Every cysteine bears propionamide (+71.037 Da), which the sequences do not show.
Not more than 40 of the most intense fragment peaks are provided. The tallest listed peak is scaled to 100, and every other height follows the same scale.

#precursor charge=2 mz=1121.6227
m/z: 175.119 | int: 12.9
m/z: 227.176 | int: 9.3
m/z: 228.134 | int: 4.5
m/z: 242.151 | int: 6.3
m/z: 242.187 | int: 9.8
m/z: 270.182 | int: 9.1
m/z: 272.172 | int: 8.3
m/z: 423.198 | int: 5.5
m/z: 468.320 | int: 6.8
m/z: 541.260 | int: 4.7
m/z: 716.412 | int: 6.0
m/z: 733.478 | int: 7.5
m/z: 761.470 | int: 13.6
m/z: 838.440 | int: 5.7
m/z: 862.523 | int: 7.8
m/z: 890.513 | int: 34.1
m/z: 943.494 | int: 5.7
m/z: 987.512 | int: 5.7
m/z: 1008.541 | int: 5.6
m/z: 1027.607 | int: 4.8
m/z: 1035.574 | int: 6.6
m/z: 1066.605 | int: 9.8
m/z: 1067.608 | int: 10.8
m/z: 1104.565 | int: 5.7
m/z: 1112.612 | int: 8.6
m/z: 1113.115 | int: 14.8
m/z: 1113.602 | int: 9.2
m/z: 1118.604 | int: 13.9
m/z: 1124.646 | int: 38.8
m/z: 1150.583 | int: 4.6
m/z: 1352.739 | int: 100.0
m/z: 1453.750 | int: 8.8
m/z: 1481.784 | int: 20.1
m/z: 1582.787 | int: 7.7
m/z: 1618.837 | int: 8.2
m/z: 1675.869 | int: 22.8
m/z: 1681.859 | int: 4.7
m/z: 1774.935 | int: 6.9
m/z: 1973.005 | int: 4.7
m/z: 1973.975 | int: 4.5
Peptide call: LLIQVGHEPMPPTLGTNVLGR [0.99]
PTMs: none | Molecular formula: C100H168N28O28S | Calculated monoisotopic mass: 2241.2304 Da | Precursor mass error: +0.2 ppm | Matched intensity: 77% | Bonds covered: 9 of 20 | Protein match: Mitochondrial carrier homolog 1 (MTCH1, Q9NZJ7) | Species: Homo sapiens | Observed mass: 2241.231 Da | Residues whose order the peaks leave open: I3-Q4, P9-M10, P11-L14, G15-G20
Peak identities: y1 (175.119), b2 (227.176), int(QV) (228.134), int(IQ) (242.151), int(VLG) (270.182), int(VGHE) (423.198), b4 (468.320), y7 (716.412), a7 (733.478), b7 (761.470), y16(2+) (838.440), a8 (862.523), b8 (890.513), y18-NH3(2+) (943.494), y19(2+) (1008.541), precursor-H2O(2+) (1112.612), precursor-NH3(2+) (1113.115), b10 (1118.604), y11 (1124.646), y13 (1352.739), y14 (1481.784), y15 (1618.837), y16 (1675.869), y17 (1774.935)

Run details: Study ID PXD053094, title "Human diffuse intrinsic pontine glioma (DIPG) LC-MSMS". The sample was obtained from Homo sapiens. Sample details: material: anti-Flag immunoprecipitate from whole-cell lysate; extract: Flag affinity pull-down, SDS-PAGE gel bands. The proteins had been digested by trypsin. Fragmentation by HCD; spectra measured on Q Exactive HF.